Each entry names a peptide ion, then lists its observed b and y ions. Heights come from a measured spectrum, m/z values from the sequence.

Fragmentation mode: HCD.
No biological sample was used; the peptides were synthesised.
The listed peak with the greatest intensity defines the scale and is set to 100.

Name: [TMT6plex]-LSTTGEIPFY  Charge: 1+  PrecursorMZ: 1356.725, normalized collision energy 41
182.081 3 [y1] | 329.150 15 [y2] | 343.254 100 [b1] | 426.202 4 [y3] | 430.286 75 [b2] | 531.334 46 [b3] | 632.382 44 [b4] | 689.403 84 [b5] | 818.446 64 [b6] | 931.530 2 [b7]

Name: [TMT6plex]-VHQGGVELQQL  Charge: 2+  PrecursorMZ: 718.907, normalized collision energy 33
132.102 3 [y1] | 260.160 12 [y2] | 329.239 5 [b1] | 354.703 18 [b5++] | 388.219 3 [y3] | 404.237 22 [b6++] | 466.298 12 [b2] | 468.759 100 [b7++] | 525.301 33 [b8++] | 589.330 24 [b9++] |
594.356 7 [b3] | 651.378 3 [b4] | 653.359 7 [b10++] | 708.399 5 [b5] | 807.467 9 [b6] | 936.510 16 [b7] | 1049.594 12 [b8] | 1177.653 9 [b9]

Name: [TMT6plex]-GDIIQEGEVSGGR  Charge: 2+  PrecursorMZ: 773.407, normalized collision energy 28
175.119 17 [y1] | 287.192 13 [b1] | 289.162 8 [y3] | 376.194 14 [y4] | 402.219 100 [b2] | 475.262 42 [y5] | 515.303 40 [b3] | 604.305 3 [y6] | 628.387 47 [b4] | 661.326 55 [y7] |
756.445 33 [b5] | 790.369 20 [y8] | 885.488 40 [b6] | 918.428 26 [y9] | 942.509 7 [b7] | 1031.512 20 [y10] | 1071.552 33 [b8] | 1144.596 33 [y11] | 1170.620 13 [b9] | 1259.623 6 [y12] |
1371.695 4 [b12]

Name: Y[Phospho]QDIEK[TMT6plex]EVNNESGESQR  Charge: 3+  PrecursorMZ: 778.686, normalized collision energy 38
175.119 45 [y1] | 372.096 81 [b2] | 390.210 32 [y3] | 487.122 50 [b3] | 576.274 41 [y5] | 608.278 9 [b7++] | 663.306 100 [y6] | 792.348 31 [y7] | 803.405 44 [y12++] | 867.926 45 [y13++] |
906.391 41 [y8] | 924.468 31 [y14++] | 981.982 40 [y15++] | 1020.434 84 [y9] | 1119.503 24 [y10] | 1215.550 12 [b7]

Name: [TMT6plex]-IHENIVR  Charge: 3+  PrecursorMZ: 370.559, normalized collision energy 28
175.119 45 [y1] | 240.660 67 [b2++] | 274.187 46 [y2] | 305.182 36 [b3++] | 343.254 100 [b1] | 362.203 47 [b4++] | 384.212 13 [y6++] | 387.271 38 [y3] | 418.745 7 [b5++] | 480.313 80 [b2] |
501.314 76 [y4] | 609.356 6 [b3] | 630.357 42 [y5] | 723.399 4 [b4] | 767.416 2 [y6]

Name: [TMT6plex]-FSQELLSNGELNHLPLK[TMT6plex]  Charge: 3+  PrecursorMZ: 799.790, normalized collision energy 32
376.276 22 [y1] | 377.239 3 [b1] | 418.781 3 [y5++] | 475.803 2 [y6++] | 489.360 6 [y2] | 532.345 2 [y7++] | 586.413 100 [y3] | 592.329 2 [b3] | 625.377 2 [y9++] | 699.497 18 [y4] |
721.372 8 [b4] | 725.914 2 [y11++] | 782.456 2 [y12++] | 834.456 9 [b5] | 849.936 28 [b13++] | 906.478 15 [b14++] | 947.540 14 [b6] | 950.598 3 [y6] | 1011.065 1 [y16++] | 1011.547 2 [b16++] |
1034.572 5 [b7] | 1148.615 3 [b8] | 1205.636 1 [b9] | 1334.679 6 [b10] | 1447.763 4 [b11] | 1561.806 11 [b12]

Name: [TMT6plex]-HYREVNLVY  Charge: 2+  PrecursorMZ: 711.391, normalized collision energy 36
182.081 7 [y1] | 281.150 4 [y2] | 367.229 8 [b1] | 394.234 8 [y3] | 408.222 8 [b4++] | 457.756 5 [b5++] | 514.777 100 [b6++] | 530.292 5 [b2] | 571.319 52 [b7++] | 620.854 22 [b8++] |
686.394 3 [b3] | 815.436 3 [b4] | 892.489 3 [y7] | 914.505 3 [b5] | 1028.547 32 [b6] | 1055.552 14 [y8] | 1141.632 12 [b7] | 1240.700 2 [b8]